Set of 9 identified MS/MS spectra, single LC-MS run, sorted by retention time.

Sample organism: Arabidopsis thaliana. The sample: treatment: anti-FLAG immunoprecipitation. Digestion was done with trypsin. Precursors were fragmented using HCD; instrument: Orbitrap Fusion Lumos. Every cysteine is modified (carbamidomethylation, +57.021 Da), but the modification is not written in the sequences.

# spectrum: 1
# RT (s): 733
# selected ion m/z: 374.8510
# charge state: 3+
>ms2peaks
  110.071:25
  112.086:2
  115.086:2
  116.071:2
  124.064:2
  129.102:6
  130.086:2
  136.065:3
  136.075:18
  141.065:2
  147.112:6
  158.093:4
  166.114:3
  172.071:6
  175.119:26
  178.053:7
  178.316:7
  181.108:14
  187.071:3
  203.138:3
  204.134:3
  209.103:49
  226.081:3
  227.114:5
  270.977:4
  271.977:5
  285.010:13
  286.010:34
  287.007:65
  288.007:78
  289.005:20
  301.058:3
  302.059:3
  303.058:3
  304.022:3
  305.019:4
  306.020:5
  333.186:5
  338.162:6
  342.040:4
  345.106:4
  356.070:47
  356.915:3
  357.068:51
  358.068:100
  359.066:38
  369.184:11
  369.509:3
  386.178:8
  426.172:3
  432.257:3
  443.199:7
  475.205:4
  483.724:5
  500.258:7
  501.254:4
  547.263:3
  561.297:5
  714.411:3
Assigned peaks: 175.119 y1, 166.114 y2++, 369.184 y6++, 483.724 y8++, 386.178 b3, 443.199 b4, 158.093 y1-NH3, 500.258 y4-NH3, 475.205 y8-NH3++, 426.172 b4-NH3, 112.086 imm. R-NH3, 136.075 imm. Y
Top candidate: RNDGYGERR - very likely
Share of listed intensity explained: 13% | Stretches of unproven order: N2-D3, Y5-E7

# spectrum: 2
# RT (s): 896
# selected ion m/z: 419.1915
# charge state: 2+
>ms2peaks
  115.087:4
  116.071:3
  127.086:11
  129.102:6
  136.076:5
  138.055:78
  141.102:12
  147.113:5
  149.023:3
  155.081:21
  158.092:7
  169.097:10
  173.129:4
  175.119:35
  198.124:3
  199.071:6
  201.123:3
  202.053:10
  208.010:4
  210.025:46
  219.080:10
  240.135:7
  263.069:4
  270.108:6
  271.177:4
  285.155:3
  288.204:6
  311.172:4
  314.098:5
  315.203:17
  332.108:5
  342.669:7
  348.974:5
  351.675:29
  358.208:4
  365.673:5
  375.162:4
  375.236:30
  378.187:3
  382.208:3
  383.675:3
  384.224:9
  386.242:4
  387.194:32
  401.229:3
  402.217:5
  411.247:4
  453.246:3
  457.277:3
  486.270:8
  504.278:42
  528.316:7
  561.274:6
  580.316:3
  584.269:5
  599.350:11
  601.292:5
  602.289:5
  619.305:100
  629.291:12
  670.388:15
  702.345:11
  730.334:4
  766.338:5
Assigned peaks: 175.119 y1, 288.204 y2, 375.236 y3, 504.278 y4, 619.305 y5, 766.338 y6, 383.675 y6++, 219.080 b2, 158.092 y1-NH3, 271.177 y2-NH3, 358.208 y3-NH3, 486.270 y4-H2O, 601.292 y5-H2O, 702.345 y6-CH4SO, 351.675 y6-CH4SO++, 375.162 y6-NH3++, 155.081 b2-CH4SO, 270.108 b3-CH4SO, 387.194 precursor-CH4SO++, 314.098 internal-DES-H2O, 332.108 internal-DES
Top candidate: AM(ox)DESIR - near certain
Share of listed intensity explained: 50% | Stretches of unproven order: none

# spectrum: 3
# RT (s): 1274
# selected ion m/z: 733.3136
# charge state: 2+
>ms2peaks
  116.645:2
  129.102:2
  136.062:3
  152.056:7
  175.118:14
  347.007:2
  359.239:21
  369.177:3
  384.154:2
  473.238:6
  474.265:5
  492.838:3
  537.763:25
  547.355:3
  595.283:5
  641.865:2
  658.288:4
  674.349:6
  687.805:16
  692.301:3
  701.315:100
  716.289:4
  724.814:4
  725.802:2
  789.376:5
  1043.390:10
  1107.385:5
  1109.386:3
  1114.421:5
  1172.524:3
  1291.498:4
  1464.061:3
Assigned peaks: 175.118 y1, 359.239 y3, 474.265 y4, 674.349 y6, 789.376 y7, 473.238 y8++, 537.763 y9++, 595.283 y10++, 1107.385 b9, 1291.498 b11, 1172.524 y10-NH3, 1043.390 b9-CH4SO, 1114.421 b10-CH4SO, 701.315 precursor-CH4SO++, 724.814 precursor-NH3++
Top candidate: M(ox)EDERDAEDAIR - near certain
Share of listed intensity explained: 77% | Stretches of unproven order: M1-E2, A7-E8, A10-I11

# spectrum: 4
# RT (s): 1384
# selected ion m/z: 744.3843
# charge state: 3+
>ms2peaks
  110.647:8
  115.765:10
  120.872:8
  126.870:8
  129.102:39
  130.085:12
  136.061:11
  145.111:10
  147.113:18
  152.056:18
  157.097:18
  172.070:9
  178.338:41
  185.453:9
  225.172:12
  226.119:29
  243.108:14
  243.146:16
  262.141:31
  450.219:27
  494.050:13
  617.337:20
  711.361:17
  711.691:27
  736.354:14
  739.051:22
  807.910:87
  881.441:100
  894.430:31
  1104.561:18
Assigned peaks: 147.113 y1, 262.141 y2, 450.219 y4, 736.354 y7, 894.430 y9, 1104.561 y11, 807.910 y15++, 881.441 y16++, 711.361 y20+++, 157.097 b2, 617.337 b6, 130.085 y1-NH3, 129.102 a2, 226.119 internal-QP, 243.108 internal-GAN, 243.146 internal-NK, 711.691 y20+++ isotope
Top candidate: VGANKFPERQPIGTSAQSTDK - very likely
Share of listed intensity explained: 74% | Stretches of unproven order: A3-K5, P7-Q10, P11-I12, G13-T14, S15-Q17, S18-T19

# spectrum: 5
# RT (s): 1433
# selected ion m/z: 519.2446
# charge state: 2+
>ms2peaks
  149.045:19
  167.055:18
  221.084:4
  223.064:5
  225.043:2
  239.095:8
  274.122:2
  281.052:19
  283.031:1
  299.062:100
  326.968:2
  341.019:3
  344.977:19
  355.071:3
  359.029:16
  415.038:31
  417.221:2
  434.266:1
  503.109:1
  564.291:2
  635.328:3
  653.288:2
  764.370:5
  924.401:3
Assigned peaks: 417.221 y4, 564.291 y5, 635.328 y6, 764.370 y7, 924.401 y8, 274.122 b2
Top candidate: ICEAFGANR - very likely
Share of listed intensity explained: 6% | Stretches of unproven order: G6-R9

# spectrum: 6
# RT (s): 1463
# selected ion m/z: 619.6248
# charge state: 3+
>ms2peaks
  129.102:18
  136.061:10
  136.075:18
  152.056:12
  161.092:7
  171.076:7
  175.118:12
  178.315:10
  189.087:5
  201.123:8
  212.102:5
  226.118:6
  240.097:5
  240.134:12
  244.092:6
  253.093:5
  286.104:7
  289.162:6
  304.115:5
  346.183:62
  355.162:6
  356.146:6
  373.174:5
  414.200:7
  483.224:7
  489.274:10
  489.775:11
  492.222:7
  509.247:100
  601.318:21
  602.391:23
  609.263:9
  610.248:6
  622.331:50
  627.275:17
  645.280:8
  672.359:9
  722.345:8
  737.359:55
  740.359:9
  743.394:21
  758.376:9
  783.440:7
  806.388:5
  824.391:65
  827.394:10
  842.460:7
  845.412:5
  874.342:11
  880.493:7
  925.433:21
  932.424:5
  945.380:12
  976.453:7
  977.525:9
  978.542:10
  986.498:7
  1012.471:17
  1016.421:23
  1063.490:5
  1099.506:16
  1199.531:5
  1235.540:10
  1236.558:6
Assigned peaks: 175.118 y1, 289.162 y2, 346.183 y3, 509.247 y4, 622.331 y5, 737.359 y6, 824.391 y7, 925.433 y8, 1012.471 y9, 1099.506 y10, 373.174 b3, 645.280 b6, 758.376 b7, 845.412 b8, 932.424 b9, 1235.540 b12, 492.222 y4-NH3, 806.388 y7-H2O, 240.134 b2-H2O, 355.162 b3-H2O, 356.146 b3-NH3, 483.224 b4-H2O, 627.275 b6-H2O, 740.359 b7-H2O, 827.394 b8-H2O, 414.200 b8-H2O++, 609.263 b12-H2O++, 161.092 internal-ST-CO, 171.076 internal-ST-H2O, 189.087 internal-ST, 201.123 internal-SI, 244.092 internal-DQ, 286.104 internal-TSD-H2O, 304.115 internal-TSD, 136.075 imm. Y
Top candidate: EKDQGSISSTSDLYGNR - near certain
Share of listed intensity explained: 67% | Stretches of unproven order: E1-D3, Q4-S6

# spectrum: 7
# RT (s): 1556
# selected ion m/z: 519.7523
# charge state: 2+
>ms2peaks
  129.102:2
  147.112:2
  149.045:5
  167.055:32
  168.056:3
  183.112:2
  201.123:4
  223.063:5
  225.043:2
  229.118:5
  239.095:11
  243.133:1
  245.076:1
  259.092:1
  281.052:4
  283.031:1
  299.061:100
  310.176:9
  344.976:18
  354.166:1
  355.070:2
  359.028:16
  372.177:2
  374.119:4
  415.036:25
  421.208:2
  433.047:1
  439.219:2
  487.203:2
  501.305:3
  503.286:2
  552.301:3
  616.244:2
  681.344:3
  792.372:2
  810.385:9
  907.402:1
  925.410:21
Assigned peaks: 147.112 y1, 310.176 y2, 439.219 y3, 552.301 y4, 681.344 y5, 810.385 y6, 925.410 y7, 229.118 b2, 487.203 b4, 129.102 y1-H2O, 421.208 y3-H2O, 792.372 y6-H2O, 907.402 y7-H2O, 201.123 a2, 354.166 internal-EEL-H2O, 372.177 internal-EEL, 374.119 internal-DEE
Top candidate: IDEELEYK - near certain
Share of listed intensity explained: 24% | Stretches of unproven order: none

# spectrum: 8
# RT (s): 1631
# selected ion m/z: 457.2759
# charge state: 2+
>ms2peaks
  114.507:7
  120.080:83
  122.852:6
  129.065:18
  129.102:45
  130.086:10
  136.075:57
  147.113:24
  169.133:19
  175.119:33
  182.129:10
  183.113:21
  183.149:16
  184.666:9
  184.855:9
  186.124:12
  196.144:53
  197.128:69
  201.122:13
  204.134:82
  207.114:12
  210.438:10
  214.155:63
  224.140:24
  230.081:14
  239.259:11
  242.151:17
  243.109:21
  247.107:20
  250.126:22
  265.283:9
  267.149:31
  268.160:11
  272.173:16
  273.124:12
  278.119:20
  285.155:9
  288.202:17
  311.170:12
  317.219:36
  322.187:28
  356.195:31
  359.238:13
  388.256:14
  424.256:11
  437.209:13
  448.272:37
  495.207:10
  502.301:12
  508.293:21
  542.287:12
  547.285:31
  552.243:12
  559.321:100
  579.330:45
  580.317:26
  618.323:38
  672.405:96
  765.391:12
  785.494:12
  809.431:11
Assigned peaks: 147.113 y1, 204.134 y2, 317.219 y3, 388.256 y4, 502.301 y5, 559.321 y6, 672.405 y7, 785.494 y8, 242.151 b2, 129.102 y1-H2O, 130.086 y1-NH3, 186.124 y2-H2O, 224.140 b2-H2O, 508.293 b5-H2O, 579.330 b6-H2O, 214.155 a2, 448.272 precursor-H2O++, 243.109 internal-GNA, 285.155 internal-LGN, 356.195 internal-LGNA
Top candidate: QILGNAIGK - near certain
Share of listed intensity explained: 45% | Stretches of unproven order: none

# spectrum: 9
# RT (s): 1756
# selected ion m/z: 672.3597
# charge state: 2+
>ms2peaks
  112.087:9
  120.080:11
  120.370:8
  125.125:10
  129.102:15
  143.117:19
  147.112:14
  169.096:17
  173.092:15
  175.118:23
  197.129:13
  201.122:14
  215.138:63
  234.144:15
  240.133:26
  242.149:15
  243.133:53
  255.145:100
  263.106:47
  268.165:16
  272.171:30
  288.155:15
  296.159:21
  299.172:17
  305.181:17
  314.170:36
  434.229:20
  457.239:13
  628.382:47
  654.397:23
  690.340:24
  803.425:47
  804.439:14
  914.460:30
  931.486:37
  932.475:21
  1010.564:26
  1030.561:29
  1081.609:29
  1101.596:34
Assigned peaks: 147.112 y1, 234.144 y2, 305.181 y3, 434.229 y4, 690.340 y6, 803.425 y7, 931.486 y8, 1030.561 y9, 1101.596 y10, 243.133 b2, 314.170 b3, 129.102 y1-H2O, 288.155 y3-NH3, 914.460 y8-NH3, 457.239 y8-H2O++, 296.159 b3-H2O, 215.138 a2, 242.149 internal-QI, 299.172 internal-AVQ
Top candidate: ELAVQIQQEASK - near certain
Share of listed intensity explained: 50% | Protein's organism: Arabidopsis thaliana | Stretches of unproven order: E1-L2